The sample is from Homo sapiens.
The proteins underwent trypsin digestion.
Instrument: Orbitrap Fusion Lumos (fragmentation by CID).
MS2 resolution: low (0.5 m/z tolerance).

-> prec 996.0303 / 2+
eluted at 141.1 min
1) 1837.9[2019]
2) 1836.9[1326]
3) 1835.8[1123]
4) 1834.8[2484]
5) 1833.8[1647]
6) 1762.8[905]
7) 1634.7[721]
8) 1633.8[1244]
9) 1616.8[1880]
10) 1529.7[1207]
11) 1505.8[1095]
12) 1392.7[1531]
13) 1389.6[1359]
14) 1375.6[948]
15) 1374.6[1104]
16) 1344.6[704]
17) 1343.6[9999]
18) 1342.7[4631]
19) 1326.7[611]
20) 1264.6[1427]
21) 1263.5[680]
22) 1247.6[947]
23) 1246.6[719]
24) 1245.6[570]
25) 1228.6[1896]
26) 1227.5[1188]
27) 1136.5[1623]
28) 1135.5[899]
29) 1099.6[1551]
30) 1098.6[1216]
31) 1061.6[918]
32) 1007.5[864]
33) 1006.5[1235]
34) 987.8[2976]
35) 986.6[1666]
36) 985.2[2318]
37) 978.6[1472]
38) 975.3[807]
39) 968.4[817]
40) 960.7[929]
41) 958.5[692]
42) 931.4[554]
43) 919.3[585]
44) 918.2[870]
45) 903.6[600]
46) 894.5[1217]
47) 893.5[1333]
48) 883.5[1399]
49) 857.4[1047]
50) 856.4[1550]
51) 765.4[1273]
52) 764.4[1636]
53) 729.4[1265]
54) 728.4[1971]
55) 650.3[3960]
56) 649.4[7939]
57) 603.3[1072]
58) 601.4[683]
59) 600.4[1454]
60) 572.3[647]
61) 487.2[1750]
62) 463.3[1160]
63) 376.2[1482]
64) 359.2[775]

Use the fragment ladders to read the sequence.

The precursor ion (m/z 996.0303, charge 2+) has a neutral mass of 1990.046 Da.

y series, C-terminal residue first, counted from water plus a proton (19.018):
y1 376.2: +357.2 = K(+229.16)
y2 463.3: +87.1 = S
y3 649.4: +186.1 = W
y4 764.4: +115.0 = D
y5 893.5: +129.1 = E
y6 1006.5: +113.0 = L/I
y7 1135.5: +129.0 = E
y8 1263.5: +128.0 = Q
Between the last y ion and the whole peptide (MH+): 727.6 = a stretch that the mass alone does not identify

Here is the b series, read from the N-terminus and starting from a proton (1.007):
b2 487.2: +486.2 = tentatively A + W, or C(+57.02) + P, or E + Q, or R + T, after taking off the terminal +229.16, order unknown
b3 600.4: +113.2 = L/I
b4 728.4: +128.0 = Q
b5 856.4: +128.0 = Q
b7 1098.6: +242.2 = tentatively E + L/I, or N + Q, order unknown
b8 1227.5: +128.9 = E
b9 1342.7: +115.2 = D
The gap from the last b ion to the whole peptide (MH+, less water) is 630.3, which corresponds to a stretch that the mass alone does not identify

Partial sequence: {486.2}LQQELEDWSK[+229.1629]. Read L as L or I.

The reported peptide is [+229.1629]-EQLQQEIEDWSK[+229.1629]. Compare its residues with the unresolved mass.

486.2 = [+229.1629]-EQ (calculated 486.264)
Its calculated mass is 1990.041 Da, and the precursor gives 1990.046.

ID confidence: high
Explained peaks: 376.2 (y1) | 463.3 (y2) | 487.2 (b2) | 572.3 (a3) | 600.4 (b3) | 601.4 (b3 isotope) | 649.4 (y3) | 650.3 (y3 isotope) | 728.4 (b4) | 764.4 (y4) | 856.4 (b5) | 857.4 (b5 isotope) | 893.5 (y5) | 968.4 (b6-NH3) | 1006.5 (y6) | 1007.5 (y6 isotope) | 1098.6 (b7) | 1135.5 (y7) | 1227.5 (b8) | 1245.6 (y8-H2O) | 1246.6 (y8-NH3) | 1263.5 (y8) | 1342.7 (b9) | 1374.6 (y9-NH3) | 1375.6 (y9-NH3 isotope)